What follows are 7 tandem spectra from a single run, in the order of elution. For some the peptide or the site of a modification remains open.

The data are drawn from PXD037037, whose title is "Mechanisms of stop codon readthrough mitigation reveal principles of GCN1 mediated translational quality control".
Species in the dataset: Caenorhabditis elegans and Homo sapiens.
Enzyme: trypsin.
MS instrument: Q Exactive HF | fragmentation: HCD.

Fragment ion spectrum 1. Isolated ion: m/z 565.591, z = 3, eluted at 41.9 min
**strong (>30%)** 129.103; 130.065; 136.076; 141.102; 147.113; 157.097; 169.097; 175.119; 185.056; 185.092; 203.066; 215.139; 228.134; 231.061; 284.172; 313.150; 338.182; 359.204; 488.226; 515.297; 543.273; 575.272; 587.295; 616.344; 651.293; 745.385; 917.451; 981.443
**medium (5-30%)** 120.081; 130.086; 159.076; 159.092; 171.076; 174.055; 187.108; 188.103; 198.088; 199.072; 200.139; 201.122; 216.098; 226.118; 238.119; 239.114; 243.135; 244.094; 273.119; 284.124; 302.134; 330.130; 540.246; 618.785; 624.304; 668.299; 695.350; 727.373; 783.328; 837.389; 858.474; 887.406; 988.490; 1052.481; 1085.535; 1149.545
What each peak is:
129.103,y1-H2O+
130.086,y1-NH3+
136.076,immonium Y
147.113,y1+
198.088,int. AGS-H2O
203.066,a2+
216.098,int. AGS
226.118,int. PAG
231.061,b2+
284.172,y2+
302.134,a3+
313.150,int. QSP
330.130,b3+
488.226,y4+
543.273,y11-CH4SO++
575.272,y11++
587.295,y5-CH4SO+
618.785,y12++
651.293,y5+
837.389,y7+
917.451,y9-CH4SO+
981.443,y9+
988.490,y10-CH4SO+
1052.481,y10+
1085.535,y11-CH4SO+
1149.545,y11+
Match: DDVQSPAGSSVYGM(ox)HK via the M+1 peak (near certain, 98%)
Intensity explained: 41%

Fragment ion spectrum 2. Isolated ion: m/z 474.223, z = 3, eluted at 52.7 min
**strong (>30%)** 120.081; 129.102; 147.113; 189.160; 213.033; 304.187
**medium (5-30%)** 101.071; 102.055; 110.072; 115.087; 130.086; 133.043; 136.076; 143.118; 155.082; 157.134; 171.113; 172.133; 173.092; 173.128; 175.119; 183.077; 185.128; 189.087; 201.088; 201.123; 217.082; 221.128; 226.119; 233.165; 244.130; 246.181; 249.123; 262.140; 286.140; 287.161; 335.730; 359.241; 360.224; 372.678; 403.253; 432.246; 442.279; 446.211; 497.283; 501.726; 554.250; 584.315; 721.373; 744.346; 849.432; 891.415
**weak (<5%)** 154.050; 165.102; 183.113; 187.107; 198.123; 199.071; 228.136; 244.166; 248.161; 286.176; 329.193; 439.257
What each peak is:
102.055,a1+
110.072,immonium H
120.081,immonium F
129.102,y1-H2O+
130.086,y1-NH3+
133.043,immonium C(cam)
147.113,y1+
173.092,a2+
183.077,b2-H2O+
201.088,b2+
246.181,y2+
286.176,a3+
360.224,y3+
372.678,y6++
446.211,y7++
497.283,y4+
501.726,y8-H2O++
554.250,y9++
584.315,y5+
744.346,y6+
891.415,y7+
Match: EALSEFC(cam)SHNVK (near certain, 99%)
Intensity explained: 33%

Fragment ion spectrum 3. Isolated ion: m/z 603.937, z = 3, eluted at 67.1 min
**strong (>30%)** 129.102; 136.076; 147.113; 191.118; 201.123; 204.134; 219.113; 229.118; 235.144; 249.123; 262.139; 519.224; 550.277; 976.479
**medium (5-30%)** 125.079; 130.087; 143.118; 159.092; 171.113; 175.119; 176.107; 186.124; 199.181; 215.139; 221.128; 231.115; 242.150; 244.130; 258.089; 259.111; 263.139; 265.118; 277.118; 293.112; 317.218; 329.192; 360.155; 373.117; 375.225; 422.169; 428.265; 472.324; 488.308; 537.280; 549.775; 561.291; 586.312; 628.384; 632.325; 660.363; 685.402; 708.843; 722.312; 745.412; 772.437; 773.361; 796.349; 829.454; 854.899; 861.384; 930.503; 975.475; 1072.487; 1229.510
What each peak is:
129.102,y1-H2O+
130.087,y1-NH3+
147.113,y1+
191.118,a2+
219.113,b2+
244.130,y2-H2O+
262.139,y2+
373.117,int. PC(cam)D
422.169,y3+
519.224,y4+
722.312,y12++
861.384,y7+
Match: FAFTETNHENVPC(cam)DK via the M+1 peak (near certain, 99%)
Intensity explained: 26%

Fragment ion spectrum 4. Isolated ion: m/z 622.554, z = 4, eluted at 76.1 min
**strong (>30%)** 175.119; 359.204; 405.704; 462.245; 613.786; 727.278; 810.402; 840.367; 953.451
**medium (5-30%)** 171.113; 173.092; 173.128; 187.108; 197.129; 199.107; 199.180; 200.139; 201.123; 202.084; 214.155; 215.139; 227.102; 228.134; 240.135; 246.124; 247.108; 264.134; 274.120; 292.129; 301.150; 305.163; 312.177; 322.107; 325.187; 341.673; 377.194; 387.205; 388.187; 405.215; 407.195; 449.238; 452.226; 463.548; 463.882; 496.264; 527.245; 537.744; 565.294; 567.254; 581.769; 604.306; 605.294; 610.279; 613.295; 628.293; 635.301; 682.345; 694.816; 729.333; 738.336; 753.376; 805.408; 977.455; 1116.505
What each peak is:
173.092,b2+
175.119,y1+
274.120,y4-NH3++
312.177,y2+
388.187,y11+++
449.238,y3+
463.548,y13+++
463.882,y13+++ iso1
581.769,y11++
635.301,y5+
694.816,y13++
729.333,y14-H2O++
738.336,y14++
805.408,y7+
977.455,y9+
Match: TAPVQSDTVISPENAGN(deam)GLADHHR (very likely, 85%); else something else (long shot, 15%)
Intensity explained: 18%

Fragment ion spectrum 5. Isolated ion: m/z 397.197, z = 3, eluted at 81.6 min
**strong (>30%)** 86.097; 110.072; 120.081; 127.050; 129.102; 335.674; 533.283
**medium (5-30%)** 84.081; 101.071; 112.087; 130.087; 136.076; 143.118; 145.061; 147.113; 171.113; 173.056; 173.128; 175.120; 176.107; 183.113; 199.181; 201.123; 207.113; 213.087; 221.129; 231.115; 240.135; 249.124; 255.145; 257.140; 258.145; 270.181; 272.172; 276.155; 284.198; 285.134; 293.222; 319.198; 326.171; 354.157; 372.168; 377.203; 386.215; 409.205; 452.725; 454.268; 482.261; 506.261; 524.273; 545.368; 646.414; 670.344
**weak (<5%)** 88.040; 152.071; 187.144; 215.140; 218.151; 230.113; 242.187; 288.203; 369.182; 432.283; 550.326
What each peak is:
86.097,immonium L/I
88.040,immonium D
110.072,immonium H
112.087,immonium R-NH3
120.081,immonium F
145.061,a2+
173.056,b2+
173.128,int. IS-CO
175.120,y1+
183.113,int. IS-H2O
201.123,int. IS
255.145,y2-NH3+
257.140,int. FH-CO
258.145,a3+
272.172,y2+
285.134,int. FH
335.674,y5++
354.157,int. SFH-H2O
372.168,int. SFH
386.215,y3+
409.205,y6++
452.725,y7++
533.283,y4+
670.344,y5+
Match: GDISFHFNPR (near certain, 99%)
Intensity explained: 54%

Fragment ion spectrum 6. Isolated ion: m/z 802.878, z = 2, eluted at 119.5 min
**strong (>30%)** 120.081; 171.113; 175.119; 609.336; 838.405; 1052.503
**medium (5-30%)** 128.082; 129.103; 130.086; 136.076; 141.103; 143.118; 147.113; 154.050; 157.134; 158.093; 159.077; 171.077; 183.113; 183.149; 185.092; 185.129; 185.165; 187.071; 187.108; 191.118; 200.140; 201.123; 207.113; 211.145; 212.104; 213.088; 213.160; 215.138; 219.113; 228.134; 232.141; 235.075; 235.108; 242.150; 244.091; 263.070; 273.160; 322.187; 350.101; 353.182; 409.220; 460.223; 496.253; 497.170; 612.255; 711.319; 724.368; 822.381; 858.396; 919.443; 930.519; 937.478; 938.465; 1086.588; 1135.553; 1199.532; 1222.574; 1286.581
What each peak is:
120.081,immonium F
143.118,a2+
158.093,y1-NH3+
171.113,b2+
175.119,y1+
183.113,int. LS-H2O
191.118,int. AF-CO
201.123,int. LS
207.113,int. FS-CO
219.113,int. AF
235.075,int. SM(ox)
235.108,int. FS
263.070,int. M(ox)D
322.187,y2+
350.101,int. SM(ox)D
409.220,y3+
496.253,y4+
497.170,int. FSM(ox)D
609.336,y5+
724.368,y6+
838.405,y7+
937.478,y8+
1052.503,y9+
1199.532,y10+
1222.574,y11-CH4SO+
1286.581,y11+
Match: VAFSM(ox)DVNDLSSFR via the M+1 peak (near certain, 99%)
Intensity explained: 55%

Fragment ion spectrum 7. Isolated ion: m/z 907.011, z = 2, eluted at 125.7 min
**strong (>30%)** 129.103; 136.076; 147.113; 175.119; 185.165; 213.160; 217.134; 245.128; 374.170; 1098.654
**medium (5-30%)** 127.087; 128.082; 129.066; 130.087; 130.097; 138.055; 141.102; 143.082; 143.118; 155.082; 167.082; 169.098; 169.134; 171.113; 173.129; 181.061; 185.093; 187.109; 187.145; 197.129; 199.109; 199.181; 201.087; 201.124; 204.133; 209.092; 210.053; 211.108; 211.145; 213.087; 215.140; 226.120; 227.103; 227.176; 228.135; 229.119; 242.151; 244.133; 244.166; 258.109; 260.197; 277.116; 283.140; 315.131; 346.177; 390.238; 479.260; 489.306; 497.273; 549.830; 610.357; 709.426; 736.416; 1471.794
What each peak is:
129.103,y1-H2O+
130.087,y1-NH3+
147.113,y1+
185.165,a2+
187.109,y2-NH3+
204.133,y2+
213.160,b2+
283.140,int. PGQ
374.170,int. EPF
390.238,y3+
489.306,y4+
497.273,int. PGQTL
549.830,y10++
610.357,int. PGQTLI
736.416,y13++
1098.654,y10+
1471.794,y13+
Match: LVEPFEPGQTLIVK(cm)GK (toss-up, 40%); else something else (toss-up, 60%)